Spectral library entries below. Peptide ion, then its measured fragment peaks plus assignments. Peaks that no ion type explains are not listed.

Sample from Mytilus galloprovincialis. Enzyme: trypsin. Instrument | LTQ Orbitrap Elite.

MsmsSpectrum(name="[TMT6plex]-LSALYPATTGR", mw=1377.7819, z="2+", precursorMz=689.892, peak_list=[(136.075, 277, "immonium Y"), (158.091, 131, "y1-NH3+"), (175.118, 192, "y1+"), (215.112, 86, "y2-NH3+"), (230.169, 999, "cleaved tag"), (232.139, 85, "y2+"), (252.133, 79, "int(PAT-H2O)"), (270.143, 120, "int(PAT)"), (272.158, 104, "int(SAL)"), (315.257, 271, "a1+"), (316.159, 95, "y3-NH3+"), (332.158, 35, "int(YPA)"), (333.186, 42, "y3+"), (343.252, 259, "b1+"), (371.190, 41, "int(PATT)"), (402.289, 48, "a2+"), (417.205, 50, "y4-NH3+"), (430.283, 289, "b2+"), (473.325, 129, "a3+"), (501.320, 487, "b3+"), (585.295, 212, "y6-NH3+"), (586.408, 139, "a4+"), (602.321, 318, "y6+"), (614.403, 702, "b4+"), (748.356, 70, "y7-NH3+"), (749.469, 89, "a5+"), (765.382, 181, "y7+"), (777.465, 500, "b5+"), (878.471, 95, "y8+"), (949.503, 161, "y9+"), (1036.535, 343, "y10+"), (1378.772, 260, "prec+")])
P(correct): 0.99